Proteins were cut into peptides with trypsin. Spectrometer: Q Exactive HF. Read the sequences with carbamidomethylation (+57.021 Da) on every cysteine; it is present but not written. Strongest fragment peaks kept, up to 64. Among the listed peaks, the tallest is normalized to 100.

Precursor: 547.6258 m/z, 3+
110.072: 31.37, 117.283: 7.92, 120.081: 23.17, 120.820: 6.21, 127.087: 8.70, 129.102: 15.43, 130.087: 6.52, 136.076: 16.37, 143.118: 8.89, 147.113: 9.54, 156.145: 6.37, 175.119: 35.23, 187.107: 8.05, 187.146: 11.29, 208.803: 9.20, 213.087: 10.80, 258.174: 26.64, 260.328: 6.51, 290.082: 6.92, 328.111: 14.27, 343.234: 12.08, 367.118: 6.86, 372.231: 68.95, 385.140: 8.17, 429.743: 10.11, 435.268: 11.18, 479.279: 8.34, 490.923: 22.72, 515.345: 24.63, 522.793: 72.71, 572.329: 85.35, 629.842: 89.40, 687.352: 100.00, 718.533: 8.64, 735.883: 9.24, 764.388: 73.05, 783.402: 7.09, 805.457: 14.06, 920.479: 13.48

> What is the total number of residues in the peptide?
15 amino acid residues.

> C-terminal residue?
R = arginine.

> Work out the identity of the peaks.
a2	143.12
y1	175.12
int(VS)	187.11
int(PD)	213.09
y4²⁺	258.17
y6²⁺	372.23
y7²⁺	429.74
y8²⁺	479.28
y13³⁺	490.92
y4	515.35
y9²⁺	522.79
y10²⁺	572.33
y11²⁺	629.84
y12²⁺	687.35
y13²⁺	735.88
y14²⁺	764.39

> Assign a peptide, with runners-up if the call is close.
LGPDDVSVDIDAIRR
Confidence: confident, 99%